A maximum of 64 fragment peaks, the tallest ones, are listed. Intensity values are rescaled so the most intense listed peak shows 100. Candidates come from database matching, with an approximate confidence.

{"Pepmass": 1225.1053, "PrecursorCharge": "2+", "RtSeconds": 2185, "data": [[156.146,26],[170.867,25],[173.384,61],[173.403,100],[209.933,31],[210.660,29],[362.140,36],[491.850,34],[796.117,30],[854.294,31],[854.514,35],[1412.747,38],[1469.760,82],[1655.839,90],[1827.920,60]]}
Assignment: DM[Oxidation]VFITAGEGGGTGTGGAPVVAEIAR (confidence 60%); alternatively something unlisted (confidence 40%)
Neutral mass: 2448.196 Da
Matched peaks: b3+ (362.14), y8+ (854.51), y16+ (1412.75), y17+ (1469.76), y19+ (1655.84), y21+ (1827.92)

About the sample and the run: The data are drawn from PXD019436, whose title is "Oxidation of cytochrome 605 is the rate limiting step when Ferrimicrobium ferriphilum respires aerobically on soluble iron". Source species: Ferrimicrobium acidiphilum DSM 19497. Recorded for this sample: run type: fraction series; strain: DSM 19497; material: cells; fraction: basic reverse phase fraction 08. Digestion: trypsin. Acquisition details: instrument Orbitrap Fusion, fragmentation HCD.